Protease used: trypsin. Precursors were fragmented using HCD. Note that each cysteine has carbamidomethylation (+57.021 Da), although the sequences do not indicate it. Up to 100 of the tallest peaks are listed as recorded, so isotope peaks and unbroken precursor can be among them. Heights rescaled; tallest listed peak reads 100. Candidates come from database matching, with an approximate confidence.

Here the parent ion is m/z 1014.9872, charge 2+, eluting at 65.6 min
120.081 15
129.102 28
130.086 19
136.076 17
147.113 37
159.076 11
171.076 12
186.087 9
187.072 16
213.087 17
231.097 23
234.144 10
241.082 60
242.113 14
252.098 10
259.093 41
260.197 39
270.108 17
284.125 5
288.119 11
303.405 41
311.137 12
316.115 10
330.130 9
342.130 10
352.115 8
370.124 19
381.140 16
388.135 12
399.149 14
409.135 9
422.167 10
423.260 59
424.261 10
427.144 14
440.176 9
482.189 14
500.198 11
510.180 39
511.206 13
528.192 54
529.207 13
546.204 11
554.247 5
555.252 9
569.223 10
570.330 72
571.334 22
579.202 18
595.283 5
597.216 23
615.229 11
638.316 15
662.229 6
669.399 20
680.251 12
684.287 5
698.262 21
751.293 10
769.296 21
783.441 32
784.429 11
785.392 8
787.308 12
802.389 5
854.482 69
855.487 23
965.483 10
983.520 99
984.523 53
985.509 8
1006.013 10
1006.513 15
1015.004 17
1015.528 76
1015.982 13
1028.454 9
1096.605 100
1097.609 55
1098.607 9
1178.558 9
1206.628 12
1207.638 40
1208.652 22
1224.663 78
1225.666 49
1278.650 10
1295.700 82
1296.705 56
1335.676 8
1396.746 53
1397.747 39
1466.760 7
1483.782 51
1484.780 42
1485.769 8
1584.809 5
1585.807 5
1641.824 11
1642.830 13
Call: EEEGTSTAQLEANVFYLK 99%
Modifications: none
Chemical formula: C89H137N21O33
Theoretical neutral mass: 2027.9688 Da
Mass error: -4.4 ppm
Backbone bonds with an ion: 15 of 17
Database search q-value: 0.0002
Measured neutral mass: 2027.960 Da
Residues whose order the peaks leave open: G4-T5
Assigned peaks:
- y9, 1096.61
- y8, 983.52
- y11, 1295.70
- y10, 1224.66
- y4, 570.33
- y7, 854.48
- b2-H2O, 241.08
- y3, 423.26
- y11 iso1, 1296.71
- y9 iso1, 1097.61
- b5-H2O, 528.19
- y8 iso1, 984.52
- y12, 1396.75
- y13, 1483.78
- y10 iso1, 1225.67
- y13 iso1, 1484.78
- b2, 259.09
- y10-NH3, 1207.64
- y2, 260.20
- y12 iso1, 1397.75
- y1, 147.11
- y6, 783.44
- y1-H2O, 129.10
- y7 iso1, 855.49
- a2, 231.10
- y10-NH3 iso1, 1208.65
- y4 iso1, 571.33
- y5, 669.40
- b3-H2O, 370.12
- y1-NH3, 130.09
- imm(Y), 136.08
- int. EGT-H2O, 270.11
- int. EG, 187.07
- imm(F), 120.08
- b4-H2O, 427.14
- int. FY, 311.14
- b8-H2O, 787.31
- b3, 388.14
- b5, 546.20
- b6-H2O, 615.23
- int. GT, 159.08
- int. EGT, 288.12
- int. EEG, 316.12
- y3 iso1, 424.26
- int. AN, 186.09
- b10-H2O, 1028.45
- y9 iso2, 1098.61
- y13-NH3, 1466.76